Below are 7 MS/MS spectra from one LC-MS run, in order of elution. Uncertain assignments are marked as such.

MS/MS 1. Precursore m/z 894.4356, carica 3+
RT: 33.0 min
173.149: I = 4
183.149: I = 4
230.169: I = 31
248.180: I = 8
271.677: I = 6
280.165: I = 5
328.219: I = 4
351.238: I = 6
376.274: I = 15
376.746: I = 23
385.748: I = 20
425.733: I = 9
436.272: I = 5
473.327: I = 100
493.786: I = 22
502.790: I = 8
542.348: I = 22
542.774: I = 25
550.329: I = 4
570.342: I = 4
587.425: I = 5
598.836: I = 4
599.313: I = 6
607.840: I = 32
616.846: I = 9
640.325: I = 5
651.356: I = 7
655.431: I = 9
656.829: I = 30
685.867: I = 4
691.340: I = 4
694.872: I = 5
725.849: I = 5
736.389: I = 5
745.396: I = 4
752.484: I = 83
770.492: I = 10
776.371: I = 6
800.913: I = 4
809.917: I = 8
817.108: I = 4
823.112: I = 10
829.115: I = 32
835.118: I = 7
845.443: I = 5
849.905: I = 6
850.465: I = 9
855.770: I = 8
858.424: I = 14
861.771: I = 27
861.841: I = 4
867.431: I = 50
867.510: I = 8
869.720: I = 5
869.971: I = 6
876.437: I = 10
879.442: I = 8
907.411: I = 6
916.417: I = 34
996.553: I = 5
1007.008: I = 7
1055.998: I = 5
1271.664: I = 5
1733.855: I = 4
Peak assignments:
y_1 +K(+229.16) 376.27
y_2 +P 473.33
y_3 +S(+79.97) 640.33
y_5 +PI 850.47
y_5(2+) 425.73
y_14(2+) 907.41
b_1 +(+229.16)-K(+229.16) 587.43
b_2(2+) +N 351.24
b_5(2+) +S(+79.97)TD 542.77
b_6(2+) +L 599.31
b_7(2+) +D 656.83
b_12(2+) 916.42
y_3-H3PO4 542.35
y_3-H3PO4(2+) 271.68
y_4-H3PO4 655.43
y_4-H3PO4(2+) 328.22
y_5-H3PO4 752.48
y_5-H3PO4(2+) 376.75
y_6-H3PO4 867.51
y_7-H3PO4 996.55
y_10-H3PO4 1271.66
y_14-H3PO4(2+) 858.42
b_3-H3PO4 770.49
b_3-H3PO4(2+) 385.75
b_4-H3PO4(2+) 436.27
b_5-H3PO4(2+) 493.79
b_6-H3PO4(2+) 550.33
b_7-H3PO4(2+) 607.84
b_8-H3PO4(2+) 651.36
b_8-H2O(2+) 691.34
b_9-H3PO4(2+) 694.87
b_10-H3PO4(2+) 745.40
b_11-H3PO4(2+) 809.92
b_11-H2O(2+) 849.91
b_12-H3PO4 1733.86
b_12-H3PO4(2+) 867.43
b_15-H3PO4(2+) 1056.00
precursor-H3PO4(3+) 861.77
intact tag 230.17
Peptide call: (+229.16)-K(+229.16)NS(+79.97)TDLDSSTEDPIS(+79.97)PK(+229.16) (98%)
Mods: a TMT 6/10/11-plex tag on the N-terminus, a TMT 6/10/11-plex tag on K1, phosphorylation on S3, phosphorylation on S15 and a TMT 6/10/11-plex tag on K17 | Precursor error: -0.2 ppm | Species: Danio rerio | Measured neutral mass: 2680.285 Da

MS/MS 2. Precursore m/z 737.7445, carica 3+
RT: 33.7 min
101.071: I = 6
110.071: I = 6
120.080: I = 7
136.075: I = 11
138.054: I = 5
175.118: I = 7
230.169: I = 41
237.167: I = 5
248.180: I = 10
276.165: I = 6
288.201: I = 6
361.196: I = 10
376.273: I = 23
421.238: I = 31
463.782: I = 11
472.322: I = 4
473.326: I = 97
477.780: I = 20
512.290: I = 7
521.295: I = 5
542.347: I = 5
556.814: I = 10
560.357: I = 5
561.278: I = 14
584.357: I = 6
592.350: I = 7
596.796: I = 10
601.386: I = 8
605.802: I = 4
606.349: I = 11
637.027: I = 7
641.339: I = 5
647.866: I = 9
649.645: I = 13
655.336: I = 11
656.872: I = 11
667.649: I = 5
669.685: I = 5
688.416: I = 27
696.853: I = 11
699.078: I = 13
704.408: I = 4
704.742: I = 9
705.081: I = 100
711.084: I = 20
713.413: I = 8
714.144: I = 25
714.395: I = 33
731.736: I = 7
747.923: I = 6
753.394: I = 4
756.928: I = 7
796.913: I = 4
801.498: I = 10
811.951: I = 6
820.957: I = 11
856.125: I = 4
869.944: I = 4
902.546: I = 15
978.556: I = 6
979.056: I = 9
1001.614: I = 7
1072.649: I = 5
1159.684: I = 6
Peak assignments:
y_1 +K(+229.16) 376.27
y_2 +P 473.33
y_2(2+) 237.17
y_3 +Q 601.39
y_4 +S 688.42
y_5 +L 801.50
y_6 +T 902.55
y_7 +V 1001.61
y_8 +A 1072.65
y_9 +S 1159.68
b_9(2+) 605.80
b_10(2+) +V 655.34
b_14(2+) 869.94
y_3-NH3 584.36
b_6-H3PO4(2+) 421.24
b_7-H3PO4(2+) 477.78
b_8-H3PO4(2+) 521.30
b_8-H2O(2+) 561.28
b_9-H3PO4(2+) 556.81
b_9-H2O(2+) 596.80
b_10-H3PO4(2+) 606.35
b_11-H3PO4(2+) 656.87
b_11-H2O(2+) 696.85
b_12-H3PO4(2+) 713.41
b_12-H2O(2+) 753.39
b_13-H3PO4(2+) 756.93
b_13-H2O(2+) 796.91
b_14-H3PO4(2+) 820.96
precursor-H3PO4(3+) 705.08
precursor-H2O(3+) 731.74
Imm-Q 101.07
intact tag 230.17
Peptide call: (+229.16)-EVTRGS(+79.97)ISAVTLSQPK(+229.16) (70%); or (+229.16)-EVT(+79.97)RGSISAVTLSQPK(+229.16) (25%)
Species: Danio rerio | Measured neutral mass: 2210.212 Da

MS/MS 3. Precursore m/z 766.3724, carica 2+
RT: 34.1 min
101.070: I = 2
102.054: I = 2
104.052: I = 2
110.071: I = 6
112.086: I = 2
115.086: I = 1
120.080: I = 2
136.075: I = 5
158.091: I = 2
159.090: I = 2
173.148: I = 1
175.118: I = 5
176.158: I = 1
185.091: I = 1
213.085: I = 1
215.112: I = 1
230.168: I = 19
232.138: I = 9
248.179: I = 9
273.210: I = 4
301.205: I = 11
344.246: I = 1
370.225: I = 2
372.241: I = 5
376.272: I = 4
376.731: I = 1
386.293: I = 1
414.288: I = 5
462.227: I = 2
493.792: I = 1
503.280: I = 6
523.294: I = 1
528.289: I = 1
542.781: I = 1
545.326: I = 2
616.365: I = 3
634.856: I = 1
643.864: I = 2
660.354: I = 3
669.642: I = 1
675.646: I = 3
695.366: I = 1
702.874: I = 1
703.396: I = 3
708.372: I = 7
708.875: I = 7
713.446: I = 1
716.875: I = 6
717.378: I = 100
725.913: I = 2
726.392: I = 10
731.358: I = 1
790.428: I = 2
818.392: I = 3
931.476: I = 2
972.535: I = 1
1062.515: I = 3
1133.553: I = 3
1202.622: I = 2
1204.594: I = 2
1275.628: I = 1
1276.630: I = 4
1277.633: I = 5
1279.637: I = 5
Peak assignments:
y_1 +R 175.12
y_2 +G 232.14
y_4 +TE 462.23
b_1 +(+229.16)-A 301.21
b_2 +A 372.24
b_3 +M 503.28
b_4 +L 616.37
b_5 +S 703.40
b_6 +S 790.43
y_1-NH3 158.09
y_2-NH3 215.11
y_7-H3PO4 731.36
y_8-H3PO4 818.39
y_9-H3PO4 931.48
y_10-H3PO4 1062.52
y_11-H3PO4 1133.55
b_8-H3PO4 972.54
b_10-H3PO4 1202.62
a_1 273.21
a_2 344.25
precursor-H3PO4(2+) 717.38
Imm-E 102.05
Imm-M 104.05
Imm-R-NH3 112.09
intact tag 230.17
Peptide call: (+229.16)-AAMLSSLS(+79.97)TEGR (95%); or (+229.16)-AAMLSS(+79.97)LSTEGR (5%)
Mods: a TMT 6/10/11-plex tag on the N-terminus and phosphorylation on S8 | Precursor error: -0.9 ppm | Species: Danio rerio | Measured neutral mass: 1530.730 Da

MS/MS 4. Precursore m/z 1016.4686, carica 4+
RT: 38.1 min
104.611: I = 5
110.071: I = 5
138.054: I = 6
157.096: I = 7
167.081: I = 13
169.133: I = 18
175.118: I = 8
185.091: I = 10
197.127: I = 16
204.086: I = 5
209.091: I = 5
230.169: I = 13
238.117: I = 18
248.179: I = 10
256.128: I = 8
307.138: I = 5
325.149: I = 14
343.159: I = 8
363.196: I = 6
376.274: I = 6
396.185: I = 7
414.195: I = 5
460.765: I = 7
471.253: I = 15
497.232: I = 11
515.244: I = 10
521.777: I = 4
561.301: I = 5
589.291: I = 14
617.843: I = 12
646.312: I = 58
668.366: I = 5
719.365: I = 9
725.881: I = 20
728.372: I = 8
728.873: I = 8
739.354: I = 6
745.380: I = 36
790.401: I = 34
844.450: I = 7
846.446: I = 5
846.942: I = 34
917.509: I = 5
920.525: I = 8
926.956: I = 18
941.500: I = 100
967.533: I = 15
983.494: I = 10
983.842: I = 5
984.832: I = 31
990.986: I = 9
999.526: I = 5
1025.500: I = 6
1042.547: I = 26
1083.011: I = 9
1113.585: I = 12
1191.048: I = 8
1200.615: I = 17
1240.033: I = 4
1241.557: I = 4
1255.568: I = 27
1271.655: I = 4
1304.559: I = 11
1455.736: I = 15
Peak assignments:
y_1 +R 175.12
y_3 +TS 363.20
y_5 +PE 589.29
y_6 +G 646.31
y_7 +V 745.38
y_8 +V 844.45
y_9 +P 941.50
y_9(2+) 471.25
y_10 +T 1042.55
y_10(2+) 521.78
y_11 +A 1113.59
y_12 +S 1200.62
y_13 +A 1271.66
y_15 +PS 1455.74
y_15(2+) 728.37
b_4 920.53
b_4(2+) 460.77
b_6(2+) +NS 561.30
b_7(2+) +I 617.84
b_8(2+) +T 668.37
b_9(2+) +D 725.88
b_10(2+) +E 790.40
b_11(2+) +I 846.94
b_12(2+) +C(+57.02) 926.96
b_13(2+) +Q 990.99
b_17(2+) 1240.03
b_18(2+) +E 1304.56
y_15-H2O(2+) 719.37
b_14-H3PO4(2+) 1025.50
b_15-H3PO4(2+) 1083.01
b_17-H3PO4(2+) 1191.05
b_18-H3PO4(2+) 1255.57
VG internal 157.10
PS-H2O internal 167.08
PV-CO internal 169.13
PS internal 185.09
PV internal 197.13
PSA-H2O internal 238.12
PSA internal 256.13
PSAS internal 343.16
PSASA internal 414.20
PSASAT internal 515.24
intact tag 230.17
y_15(2+)+i 728.87
Peptide call: (+229.16)-MSK(+229.16)DNSITDEIC(+57.02)QS(+79.97)DSEEPSASATPVVGPETSR (90%); or (+229.16)-MSK(+229.16)DNSITDEIC(+57.02)QSDS(+79.97)EEPSASATPVVGPETSR (5%)
Mods: a TMT 6/10/11-plex tag on the N-terminus, a TMT 6/10/11-plex tag on K3, carbamidomethylation on C12 and phosphorylation on S14 | Precursor error: -0.9 ppm | Species: Danio rerio | Measured neutral mass: 4061.845 Da

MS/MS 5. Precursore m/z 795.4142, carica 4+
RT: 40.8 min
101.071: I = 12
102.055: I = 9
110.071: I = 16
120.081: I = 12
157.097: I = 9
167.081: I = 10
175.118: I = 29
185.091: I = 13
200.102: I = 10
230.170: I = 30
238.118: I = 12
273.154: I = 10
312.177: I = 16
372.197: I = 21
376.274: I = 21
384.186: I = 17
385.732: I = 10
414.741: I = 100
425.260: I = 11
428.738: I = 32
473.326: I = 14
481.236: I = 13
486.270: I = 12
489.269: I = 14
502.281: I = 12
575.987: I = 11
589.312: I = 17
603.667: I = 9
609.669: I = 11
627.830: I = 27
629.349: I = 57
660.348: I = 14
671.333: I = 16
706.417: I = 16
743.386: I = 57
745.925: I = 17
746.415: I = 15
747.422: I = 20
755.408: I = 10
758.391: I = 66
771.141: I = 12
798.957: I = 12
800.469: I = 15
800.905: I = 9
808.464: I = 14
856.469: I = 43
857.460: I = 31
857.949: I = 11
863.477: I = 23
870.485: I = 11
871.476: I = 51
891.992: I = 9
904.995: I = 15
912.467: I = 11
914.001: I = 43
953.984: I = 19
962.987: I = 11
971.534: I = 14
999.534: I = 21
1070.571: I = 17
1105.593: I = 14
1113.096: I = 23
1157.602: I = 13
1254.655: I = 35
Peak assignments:
y_1 +R 175.12
y_2 +H 312.18
y_3 +L 425.26
y_5 +GF 629.35
y_6 +E 758.39
y_7 +L 871.48
y_8 +Q 999.53
y_9 +A 1070.57
y_10 +S 1157.60
y_11 +P 1254.66
y_11(2+) 627.83
y_18(2+) 1113.10
b_3 +(+229.16)-GSQ 502.28
b_4 +S 589.31
b_5 +A 660.35
b_10(2+) 755.41
b_13(2+) +GQE 912.47
b_14(2+) +T 962.99
b_6-H3PO4 743.39
b_7-H3PO4 856.47
b_10-H3PO4(2+) 706.42
b_12-H3PO4(2+) 798.96
b_13-H3PO4(2+) 863.48
b_14-H3PO4(2+) 914.00
b_14-H2O(2+) 953.98
b_18-H3PO4(2+) 1105.59
PS-CO internal 157.10
PS-H2O internal 167.08
PS internal 185.09
AQ internal 200.10
PSAQ internal 384.19
PTK(+229.16)GQE internal 870.49
Imm-Q 101.07
Imm-E 102.06
Imm-H 110.07
Imm-F 120.08
intact tag 230.17
Peptide call: (+229.16)-GSQSAT(+79.97)LPTK(+229.16)GQETPSAQLEGFLHR (98%)
Mods: a TMT 6/10/11-plex tag on the N-terminus, phosphorylation on T6 and a TMT 6/10/11-plex tag on K10 | Precursor error: +1.6 ppm | Species: Danio rerio | Measured neutral mass: 3177.628 Da

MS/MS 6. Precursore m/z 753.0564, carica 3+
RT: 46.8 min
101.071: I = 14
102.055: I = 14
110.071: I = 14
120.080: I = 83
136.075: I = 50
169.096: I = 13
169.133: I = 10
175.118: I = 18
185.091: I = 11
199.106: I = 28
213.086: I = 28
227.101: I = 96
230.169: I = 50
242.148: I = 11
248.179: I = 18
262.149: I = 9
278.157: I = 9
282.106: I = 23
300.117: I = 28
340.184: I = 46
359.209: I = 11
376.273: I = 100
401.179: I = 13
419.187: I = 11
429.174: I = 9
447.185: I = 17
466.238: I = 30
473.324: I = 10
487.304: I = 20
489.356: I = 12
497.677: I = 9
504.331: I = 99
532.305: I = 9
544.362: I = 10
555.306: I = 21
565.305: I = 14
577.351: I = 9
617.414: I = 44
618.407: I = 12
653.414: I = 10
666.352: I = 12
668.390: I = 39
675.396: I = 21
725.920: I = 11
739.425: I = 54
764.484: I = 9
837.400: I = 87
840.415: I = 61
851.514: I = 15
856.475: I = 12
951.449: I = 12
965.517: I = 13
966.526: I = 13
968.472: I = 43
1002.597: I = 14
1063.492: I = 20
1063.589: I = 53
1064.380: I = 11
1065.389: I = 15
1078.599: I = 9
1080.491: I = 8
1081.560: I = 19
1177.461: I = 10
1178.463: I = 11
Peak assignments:
y_1 +R 175.12
y_2 +S 262.15
y_4 +GF 466.24
y_5 +V 565.31
y_6 +T 666.35
y_8 +SS 840.42
y_9 +Q 968.47
y_10 +L 1081.56
b_5 837.40
b_7 +PE 1063.49
y_9-NH3 951.45
b_3-H3PO4 555.31
b_4-H3PO4 668.39
b_5-H3PO4 739.43
b_7-H3PO4 965.52
b_8-H3PO4 1078.60
PEL internal 340.18
Imm-Q 101.07
Imm-E 102.06
Imm-F 120.08
intact tag 230.17
b_7-H3PO4+i 966.53
Peptide call: (+229.16)-QQS(+79.97)LAPELLQSSTVGFSR (99%)
Mods: a TMT 6/10/11-plex tag on the N-terminus and phosphorylation on S3 | Precursor error: +5.3 ppm | Species: Danio rerio | Measured neutral mass: 2256.147 Da

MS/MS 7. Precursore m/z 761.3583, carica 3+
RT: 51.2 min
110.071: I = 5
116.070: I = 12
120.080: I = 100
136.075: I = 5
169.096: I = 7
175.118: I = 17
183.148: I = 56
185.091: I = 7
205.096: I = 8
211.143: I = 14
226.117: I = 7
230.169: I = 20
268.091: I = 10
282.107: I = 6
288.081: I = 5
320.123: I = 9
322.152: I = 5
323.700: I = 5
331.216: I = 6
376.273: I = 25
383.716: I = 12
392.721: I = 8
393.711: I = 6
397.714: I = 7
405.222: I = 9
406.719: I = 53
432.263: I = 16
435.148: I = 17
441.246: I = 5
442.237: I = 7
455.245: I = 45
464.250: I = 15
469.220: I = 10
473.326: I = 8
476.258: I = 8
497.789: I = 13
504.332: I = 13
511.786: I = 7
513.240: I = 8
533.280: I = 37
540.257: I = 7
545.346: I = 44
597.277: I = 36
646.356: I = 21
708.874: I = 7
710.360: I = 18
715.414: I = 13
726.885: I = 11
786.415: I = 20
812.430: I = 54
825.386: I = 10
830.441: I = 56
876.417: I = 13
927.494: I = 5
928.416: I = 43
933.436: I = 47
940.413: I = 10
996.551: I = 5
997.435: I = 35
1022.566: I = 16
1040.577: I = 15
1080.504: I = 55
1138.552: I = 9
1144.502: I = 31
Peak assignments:
y_1 +R 175.12
y_2 +M(+15.99) 322.15
y_3 +F 469.22
y_4 +A 540.26
y_5 +G 597.28
y_6 +L 710.36
y_7 +D 825.39
y_8 +D 940.41
y_9 +G 997.44
y_10 +F 1144.50
b_1 +(+229.16)-T 331.22
b_2 +T 432.26
b_3 +L 545.35
b_6 +TS(+79.97)D 928.42
b_8 +PI 1138.55
y_3-CH4SO 405.22
y_4-CH4SO 476.26
y_5-CH4SO 533.28
y_8-CH4SO 876.42
y_9-CH4SO 933.44
y_10-CH4SO 1080.50
b_5-H3PO4 715.41
b_6-H3PO4 830.44
b_7-H3PO4 927.49
b_8-H3PO4 1040.58
GDD internal 288.08
FGD internal 320.12
FGDD internal 435.15
Imm-F 120.08
intact tag 230.17
Peptide call: (+229.16)-TTLTS(+79.97)DPIFGDDLGAFM(+15.99)R (85%); or (+229.16)-TTLT(+79.97)SDPIFGDDLGAFM(+15.99)R (10%)
Mods: a TMT 6/10/11-plex tag on the N-terminus, phosphorylation on S5 and oxidation on M17 | Precursor error: -0.4 ppm | Species: Danio rerio | Measured neutral mass: 2281.053 Da

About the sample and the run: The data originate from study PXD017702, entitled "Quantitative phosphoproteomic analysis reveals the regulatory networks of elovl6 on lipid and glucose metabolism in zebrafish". The specimen is from Danio rerio. Enzyme used for proteolysis: trypsin. Instrument: Q Exactive Plus (fragmentation by HCD).